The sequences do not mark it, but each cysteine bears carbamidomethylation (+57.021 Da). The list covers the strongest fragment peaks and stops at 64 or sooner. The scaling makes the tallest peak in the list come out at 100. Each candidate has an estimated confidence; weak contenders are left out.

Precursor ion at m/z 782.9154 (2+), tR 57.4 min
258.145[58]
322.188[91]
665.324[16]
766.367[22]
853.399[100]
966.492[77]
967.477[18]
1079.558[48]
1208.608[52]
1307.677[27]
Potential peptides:
1. SAVVELLSTIDDFR (almost certain)
Mods: none | Theoretical neutral mass: 1563.8144 Da | Precursor mass error: +1.2 ppm | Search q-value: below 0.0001 | From protein: Fur family transcriptional regulator (RAM_33910, A0A9R0UC04) | Residues: 22-35 | Species: Amycolatopsis mediterranei | Order not shown by the fragments: S1-V3, I10-D12, F13-R14
Ions assigned: 258.15 -> b3 | 322.19 -> y2 | 665.32 -> y5 | 766.37 -> y6 | 853.40 -> y7 | 966.49 -> y8 | 1079.56 -> y9 | 1208.61 -> y10 | 1307.68 -> y11

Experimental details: Sample origin: Amycolatopsis mediterranei S699. Sample details: material: cells. Protease: trypsin. Acquired on Q Exactive.